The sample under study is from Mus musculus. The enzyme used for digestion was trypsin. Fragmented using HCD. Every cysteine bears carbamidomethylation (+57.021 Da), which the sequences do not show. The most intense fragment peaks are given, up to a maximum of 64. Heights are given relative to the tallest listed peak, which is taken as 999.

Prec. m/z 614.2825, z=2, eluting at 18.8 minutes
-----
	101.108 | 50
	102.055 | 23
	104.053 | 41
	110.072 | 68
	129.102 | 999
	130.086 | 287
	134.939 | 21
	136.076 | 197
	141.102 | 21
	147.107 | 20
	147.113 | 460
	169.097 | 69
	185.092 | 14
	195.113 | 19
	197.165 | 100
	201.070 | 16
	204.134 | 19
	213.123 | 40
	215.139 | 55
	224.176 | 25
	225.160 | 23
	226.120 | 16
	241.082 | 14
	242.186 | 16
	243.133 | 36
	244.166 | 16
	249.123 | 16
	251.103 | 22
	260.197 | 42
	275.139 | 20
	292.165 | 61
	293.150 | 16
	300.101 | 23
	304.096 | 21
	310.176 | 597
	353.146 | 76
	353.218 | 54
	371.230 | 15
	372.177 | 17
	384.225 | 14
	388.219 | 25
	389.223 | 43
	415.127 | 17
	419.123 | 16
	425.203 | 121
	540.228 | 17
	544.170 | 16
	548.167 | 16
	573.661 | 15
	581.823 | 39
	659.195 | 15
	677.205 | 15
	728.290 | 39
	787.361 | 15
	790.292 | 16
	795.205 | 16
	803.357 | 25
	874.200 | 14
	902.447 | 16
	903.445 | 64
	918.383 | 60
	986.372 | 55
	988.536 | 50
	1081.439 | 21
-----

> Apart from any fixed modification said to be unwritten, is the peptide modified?
Yes, the peptide has deamidation on N8.

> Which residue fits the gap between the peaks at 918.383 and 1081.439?
gap=163.056; residue=tyrosine (Y); residue mass=163.063

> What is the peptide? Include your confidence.
KLEEGMDN(deam)YK (confidence 99%)

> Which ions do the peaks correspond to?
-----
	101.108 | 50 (a1)
	102.055 | 23 (imm E)
	104.053 | 41 (imm M)
	110.072 | 68 (unknown)
	129.102 | 999 (y1-H2O)
	130.086 | 287 (y1-NH3)
	134.939 | 21 (unknown)
	136.076 | 197 (imm Y)
	141.102 | 21 (unknown)
	147.107 | 20 (unknown)
	147.113 | 460 (y1)
	169.097 | 69 (unknown)
	185.092 | 14 (unknown)
	195.113 | 19 (unknown)
	197.165 | 100 (unknown)
	201.070 | 16 (unknown)
	204.134 | 19 (unknown)
	213.123 | 40 (unknown)
	215.139 | 55 (internal LE-CO)
	224.176 | 25 (b2-H2O)
	225.160 | 23 (b2-NH3)
	226.120 | 16 (unknown)
	241.082 | 14 (unknown)
	242.186 | 16 (b2)
	243.133 | 36 (internal LE)
	244.166 | 16 (unknown)
	249.123 | 16 (unknown)
	251.103 | 22 (unknown)
	260.197 | 42 (unknown)
	275.139 | 20 (unknown)
	292.165 | 61 (y2-H2O)
	293.150 | 16 (y2-NH3)
	300.101 | 23 (unknown)
	304.096 | 21 (internal GMD)
	310.176 | 597 (y2)
	353.146 | 76 (unknown)
	353.218 | 54 (b3-H2O)
	371.230 | 15 (b3)
	372.177 | 17 (internal LEE)
	384.225 | 14 (unknown)
	388.219 | 25 (unknown)
	389.223 | 43 (unknown)
	415.127 | 17 (unknown)
	419.123 | 16 (internal GMDN(deam))
	425.203 | 121 (y3)
	540.228 | 17 (y4)
	544.170 | 16 (unknown)
	548.167 | 16 (unknown)
	573.661 | 15 (unknown)
	581.823 | 39 (unknown)
	659.195 | 15 (unknown)
	677.205 | 15 (unknown)
	728.290 | 39 (y6)
	787.361 | 15 (unknown)
	790.292 | 16 (unknown)
	795.205 | 16 (unknown)
	803.357 | 25 (b7)
	874.200 | 14 (unknown)
	902.447 | 16 (unknown)
	903.445 | 64 (unknown)
	918.383 | 60 (b8)
	986.372 | 55 (y8)
	988.536 | 50 (unknown)
	1081.439 | 21 (b9)
-----

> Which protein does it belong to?
Glutathione S-transferase omega-1 (Gsto1, O09131), residues 152 to 161.

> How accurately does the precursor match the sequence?
Calculation gives m/z 614.2817, hence an error of +1.3 ppm.